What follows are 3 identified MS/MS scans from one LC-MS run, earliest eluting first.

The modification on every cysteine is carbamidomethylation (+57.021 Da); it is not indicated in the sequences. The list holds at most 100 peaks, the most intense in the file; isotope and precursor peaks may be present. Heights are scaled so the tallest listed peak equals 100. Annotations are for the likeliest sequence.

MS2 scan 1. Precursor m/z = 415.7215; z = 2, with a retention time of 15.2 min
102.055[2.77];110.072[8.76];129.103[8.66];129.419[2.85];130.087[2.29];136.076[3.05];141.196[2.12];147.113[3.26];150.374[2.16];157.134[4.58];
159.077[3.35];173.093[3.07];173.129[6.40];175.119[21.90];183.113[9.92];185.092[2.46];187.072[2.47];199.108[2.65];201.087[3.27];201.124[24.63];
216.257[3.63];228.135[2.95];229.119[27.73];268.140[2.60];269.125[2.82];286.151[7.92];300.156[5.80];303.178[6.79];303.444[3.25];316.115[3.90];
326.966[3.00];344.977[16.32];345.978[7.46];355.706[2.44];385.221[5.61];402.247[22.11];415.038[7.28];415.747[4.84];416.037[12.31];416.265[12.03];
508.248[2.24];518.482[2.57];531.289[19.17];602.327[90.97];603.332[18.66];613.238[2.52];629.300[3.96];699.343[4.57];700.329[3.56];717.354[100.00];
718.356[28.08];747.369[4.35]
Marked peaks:
mz,ion
102.055,Imm-E
159.077,int(DA-CO)
173.093,int(AE-CO)
175.119,y1
187.072,int(DA)
201.087,int(AE)
201.124,a2
228.135,int(VQ)
229.119,b2
286.151,y2-NH3
300.156,b3
303.178,y2
316.115,int(DAE)
385.221,y3-NH3
402.247,y3
531.289,y4
602.327,y5
603.332,y5 M+1
699.343,y6-H2O
700.329,y6-NH3
717.354,y6
718.356,y6 M+1
Proposed sequence: IDAEVQR (confidence 98%)

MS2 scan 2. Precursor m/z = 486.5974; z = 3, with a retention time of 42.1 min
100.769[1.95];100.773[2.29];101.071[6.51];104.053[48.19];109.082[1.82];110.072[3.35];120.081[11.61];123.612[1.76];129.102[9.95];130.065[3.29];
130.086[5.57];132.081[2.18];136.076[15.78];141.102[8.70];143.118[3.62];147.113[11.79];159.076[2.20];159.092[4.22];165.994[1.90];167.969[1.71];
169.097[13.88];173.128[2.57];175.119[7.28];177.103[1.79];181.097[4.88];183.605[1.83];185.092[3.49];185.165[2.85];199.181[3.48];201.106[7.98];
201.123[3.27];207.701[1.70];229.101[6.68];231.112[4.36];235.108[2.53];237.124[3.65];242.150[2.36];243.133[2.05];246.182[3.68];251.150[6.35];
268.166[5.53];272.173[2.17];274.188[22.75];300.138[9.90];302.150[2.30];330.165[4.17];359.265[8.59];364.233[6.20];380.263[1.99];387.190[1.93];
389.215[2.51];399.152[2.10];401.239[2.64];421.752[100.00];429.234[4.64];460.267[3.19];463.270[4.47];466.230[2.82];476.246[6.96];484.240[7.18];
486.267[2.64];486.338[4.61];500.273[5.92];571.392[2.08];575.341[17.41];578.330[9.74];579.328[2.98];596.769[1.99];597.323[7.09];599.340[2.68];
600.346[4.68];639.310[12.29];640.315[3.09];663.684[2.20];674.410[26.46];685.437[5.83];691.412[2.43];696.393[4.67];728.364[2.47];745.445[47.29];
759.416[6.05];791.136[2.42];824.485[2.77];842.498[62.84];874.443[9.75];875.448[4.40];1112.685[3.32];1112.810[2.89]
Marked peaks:
mz,ion
101.071,Imm-Q
110.072,Imm-H
136.076,Imm-Y
175.119,y1
251.150,b2
274.188,y2
364.233,b3
389.215,y3
401.239,b7-H2O^2
476.246,y4
578.330,b5
579.328,b5 M+1
639.310,y5
640.315,y5 M+1
691.412,b6
Proposed sequence: LHLVDLQYSDVR (confidence 90%)
Probable second peptide in the scan: MPAVTDLVK (2+, m/z 487.27): y1 147.113, b2 229.101, y2 246.182, b3 300.138, y3 359.265, y5 575.341, y6 674.410, b7 728.364, y7 745.445, y8 842.498

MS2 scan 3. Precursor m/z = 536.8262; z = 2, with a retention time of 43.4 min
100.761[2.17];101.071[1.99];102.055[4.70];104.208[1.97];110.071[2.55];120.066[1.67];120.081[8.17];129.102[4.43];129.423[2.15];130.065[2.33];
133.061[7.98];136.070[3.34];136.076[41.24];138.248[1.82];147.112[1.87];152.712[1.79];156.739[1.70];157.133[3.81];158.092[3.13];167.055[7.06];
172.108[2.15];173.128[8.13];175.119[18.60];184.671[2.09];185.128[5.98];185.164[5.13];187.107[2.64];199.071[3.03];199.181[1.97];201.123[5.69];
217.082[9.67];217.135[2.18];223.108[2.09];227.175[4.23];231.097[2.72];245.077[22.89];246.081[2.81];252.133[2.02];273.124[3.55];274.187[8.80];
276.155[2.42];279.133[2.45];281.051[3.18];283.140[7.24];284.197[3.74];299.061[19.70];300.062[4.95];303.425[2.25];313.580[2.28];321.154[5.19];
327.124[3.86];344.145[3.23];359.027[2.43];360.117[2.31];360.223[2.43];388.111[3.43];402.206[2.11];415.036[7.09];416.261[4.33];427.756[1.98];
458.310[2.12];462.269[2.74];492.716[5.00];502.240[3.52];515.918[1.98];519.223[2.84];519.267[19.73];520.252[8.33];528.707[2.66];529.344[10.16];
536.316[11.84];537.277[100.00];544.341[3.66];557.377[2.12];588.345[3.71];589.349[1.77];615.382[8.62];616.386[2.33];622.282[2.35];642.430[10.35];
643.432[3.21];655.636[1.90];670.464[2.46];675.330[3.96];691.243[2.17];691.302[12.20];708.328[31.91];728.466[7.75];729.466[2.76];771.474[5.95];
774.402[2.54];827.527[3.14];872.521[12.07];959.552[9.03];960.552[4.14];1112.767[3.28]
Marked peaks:
mz,ion
101.071,Imm-Q
102.055,Imm-E
158.092,y1-NH3
173.128,a2
175.119,y1
201.123,b2
416.261,y3
427.756,y7-H2O^2
529.344,y4
642.430,y5
643.432,y5 M+1
771.474,y6
872.521,y7
959.552,y8
960.552,y8 M+1
Proposed sequence: ISTEIIQLR (confidence 90%)
Probable second peptide in the scan: DEVLAAINVK (2+, m/z 536.31): y1 147.112, b2 245.077, b3 344.145, y3 360.223, y6 615.382, y7 728.466

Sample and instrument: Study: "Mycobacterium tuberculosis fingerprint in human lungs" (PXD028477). Species listed for the study: Homo sapiens and Mycobacterium tuberculosis H37Rv. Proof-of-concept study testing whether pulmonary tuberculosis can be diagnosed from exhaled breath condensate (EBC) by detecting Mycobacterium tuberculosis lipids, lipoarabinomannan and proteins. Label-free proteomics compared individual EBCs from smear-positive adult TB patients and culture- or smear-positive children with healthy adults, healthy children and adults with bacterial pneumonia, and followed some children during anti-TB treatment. Recorded for this sample: material: exhaled breath condensate; extract: total protein, trypsin digest. Proteins were cut into peptides with trypsin. Mass spectrometer: Q Exactive HF-X.